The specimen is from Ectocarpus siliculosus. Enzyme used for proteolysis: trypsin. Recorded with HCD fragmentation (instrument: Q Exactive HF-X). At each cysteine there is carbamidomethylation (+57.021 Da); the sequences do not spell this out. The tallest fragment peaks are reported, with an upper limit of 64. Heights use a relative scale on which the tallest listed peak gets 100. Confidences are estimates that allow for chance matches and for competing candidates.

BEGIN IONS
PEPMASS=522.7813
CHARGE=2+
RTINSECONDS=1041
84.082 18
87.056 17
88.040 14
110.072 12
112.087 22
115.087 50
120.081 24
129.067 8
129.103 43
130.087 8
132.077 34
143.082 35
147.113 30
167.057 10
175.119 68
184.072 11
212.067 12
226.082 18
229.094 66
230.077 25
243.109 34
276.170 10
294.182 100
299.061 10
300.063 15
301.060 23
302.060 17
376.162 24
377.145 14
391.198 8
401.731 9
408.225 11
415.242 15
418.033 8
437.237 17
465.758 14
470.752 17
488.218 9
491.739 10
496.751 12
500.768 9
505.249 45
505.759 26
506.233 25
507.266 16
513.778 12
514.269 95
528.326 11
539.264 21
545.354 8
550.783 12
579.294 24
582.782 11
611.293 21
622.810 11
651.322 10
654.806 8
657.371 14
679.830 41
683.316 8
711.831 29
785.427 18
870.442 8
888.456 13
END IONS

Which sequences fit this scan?
NQQEITRR [95%]

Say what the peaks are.
| m/z | ion |
|---|---|
| 87.056 | a1 |
| 112.087 | Imm-R-NH3 |
| 175.119 | y1 |
| 226.082 | b2-NH3 |
| 243.109 | b2 |
| 401.731 | y6²⁺ |
| 415.242 | y3-NH3 |
| 465.758 | y7²⁺ |
| 513.778 | parent-H2O²⁺ |
| 514.269 | parent-NH3²⁺ |
| 528.326 | y4-NH3 |
| 545.354 | y4 |
| 657.371 | y5-NH3 |
| 785.427 | y6-NH3 |
| 870.442 | b7 |

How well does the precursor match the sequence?
The calculated m/z comes out at 522.7809, for an error of +0.8 ppm.

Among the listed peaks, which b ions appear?
b2 and b7.

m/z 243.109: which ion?
The peak at m/z 243.109 is the ion b2, which here means the first 2 residues (NQ), charge 1+.